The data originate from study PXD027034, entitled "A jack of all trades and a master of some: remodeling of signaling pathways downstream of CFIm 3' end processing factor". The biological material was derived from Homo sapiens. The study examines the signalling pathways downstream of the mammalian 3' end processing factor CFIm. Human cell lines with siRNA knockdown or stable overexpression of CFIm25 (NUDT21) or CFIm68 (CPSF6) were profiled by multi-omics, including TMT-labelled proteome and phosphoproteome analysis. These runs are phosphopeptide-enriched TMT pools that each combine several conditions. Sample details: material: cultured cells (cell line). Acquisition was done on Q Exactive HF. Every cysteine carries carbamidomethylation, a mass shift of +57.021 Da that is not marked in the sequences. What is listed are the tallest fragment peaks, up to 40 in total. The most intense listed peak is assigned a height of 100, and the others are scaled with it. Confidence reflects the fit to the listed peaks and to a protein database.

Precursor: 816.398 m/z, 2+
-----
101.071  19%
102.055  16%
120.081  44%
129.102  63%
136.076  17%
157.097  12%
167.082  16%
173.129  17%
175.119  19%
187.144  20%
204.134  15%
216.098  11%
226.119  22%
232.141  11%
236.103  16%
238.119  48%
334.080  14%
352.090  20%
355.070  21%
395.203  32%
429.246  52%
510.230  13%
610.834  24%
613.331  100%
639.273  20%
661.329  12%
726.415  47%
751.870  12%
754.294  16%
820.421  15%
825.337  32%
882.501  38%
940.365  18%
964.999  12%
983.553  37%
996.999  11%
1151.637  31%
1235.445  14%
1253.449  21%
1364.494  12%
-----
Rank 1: no peptide assigned
Observed mass: 1630.781 Da